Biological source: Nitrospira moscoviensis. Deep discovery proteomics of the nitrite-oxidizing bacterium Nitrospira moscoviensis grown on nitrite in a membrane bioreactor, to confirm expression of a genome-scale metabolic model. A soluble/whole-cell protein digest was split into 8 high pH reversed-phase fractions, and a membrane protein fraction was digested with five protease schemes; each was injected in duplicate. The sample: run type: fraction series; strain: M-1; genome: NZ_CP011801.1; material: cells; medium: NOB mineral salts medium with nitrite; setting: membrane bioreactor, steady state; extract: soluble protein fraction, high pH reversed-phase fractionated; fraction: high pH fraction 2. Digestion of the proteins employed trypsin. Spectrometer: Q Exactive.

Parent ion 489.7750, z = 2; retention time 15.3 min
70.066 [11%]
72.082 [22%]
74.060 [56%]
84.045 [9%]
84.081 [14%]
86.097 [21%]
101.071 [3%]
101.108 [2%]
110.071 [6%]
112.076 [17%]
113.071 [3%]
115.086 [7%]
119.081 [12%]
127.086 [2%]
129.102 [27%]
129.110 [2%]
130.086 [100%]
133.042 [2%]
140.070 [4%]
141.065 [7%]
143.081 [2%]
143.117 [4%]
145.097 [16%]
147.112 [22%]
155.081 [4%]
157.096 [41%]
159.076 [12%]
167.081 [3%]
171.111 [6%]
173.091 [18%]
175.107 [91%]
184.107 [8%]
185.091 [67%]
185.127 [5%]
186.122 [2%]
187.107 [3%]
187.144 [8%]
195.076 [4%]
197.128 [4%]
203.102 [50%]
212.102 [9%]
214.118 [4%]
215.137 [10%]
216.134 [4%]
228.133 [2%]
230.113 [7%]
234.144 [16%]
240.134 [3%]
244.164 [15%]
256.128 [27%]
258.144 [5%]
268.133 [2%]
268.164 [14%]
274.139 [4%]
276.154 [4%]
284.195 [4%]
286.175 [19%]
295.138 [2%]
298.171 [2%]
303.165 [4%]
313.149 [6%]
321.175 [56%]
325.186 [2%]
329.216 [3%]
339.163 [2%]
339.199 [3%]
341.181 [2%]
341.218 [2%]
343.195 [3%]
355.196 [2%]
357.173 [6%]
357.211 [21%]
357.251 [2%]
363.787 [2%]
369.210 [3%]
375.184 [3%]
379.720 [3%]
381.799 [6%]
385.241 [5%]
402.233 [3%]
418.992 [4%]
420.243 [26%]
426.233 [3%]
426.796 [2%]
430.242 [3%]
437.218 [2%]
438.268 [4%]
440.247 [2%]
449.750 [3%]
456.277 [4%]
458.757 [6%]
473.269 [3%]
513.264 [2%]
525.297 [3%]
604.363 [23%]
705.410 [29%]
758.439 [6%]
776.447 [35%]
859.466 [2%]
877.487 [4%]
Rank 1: TTATIAVSSK, 99%
Modified residues: none | Theoretical neutral mass: 977.5393 Da | Error: -4.0 ppm | Source protein: Peptidyl-prolyl cis-trans isomerase (ppiB, A0A0K2GAE0) | Protein positions: 8-17 | Organism: Nitrospira moscoviensis | Neutral mass: 977.535 Da
Assignments:
- 147.112: y1
- 234.144: y2
- 321.175: y3
- 420.243: y4
- 604.363: y6
- 705.410: y7
- 776.447: y8
- 877.487: y9
- 203.102: b2
- 274.139: b3
- 375.184: b4
- 129.102: y1-18
- 130.086: y1-17
- 216.134: y2-18
- 303.165: y3-18
- 402.233: y4-18
- 473.269: y5-18
- 758.439: y8-18
- 379.720: y8-18^2+
- 430.242: y9-18^2+
- 185.091: b2-18
- 256.128: b3-18
- 357.173: b4-18
- 74.060: a1
- 175.107: a2
- 143.117: internal AV-28
- 145.097: internal TA-28
- 155.081: internal TA-18
- 171.111: internal AV
- 173.091: internal TA
- 185.127: internal IA
- 187.107: internal VS
- 187.144: internal TI-28
- 197.128: internal TI-18
- 215.137: internal TI
- 240.134: internal AVS-18
- 258.144: internal AVS
- 268.164: internal ATI-18
- 284.195: internal IAV
- 286.175: internal ATI
- 357.211: internal ATIA
- 385.241: internal TIAV
- 72.082: immonium V
- 84.081: immonium K-17
- 86.097: immonium L/I
- 101.108: immonium K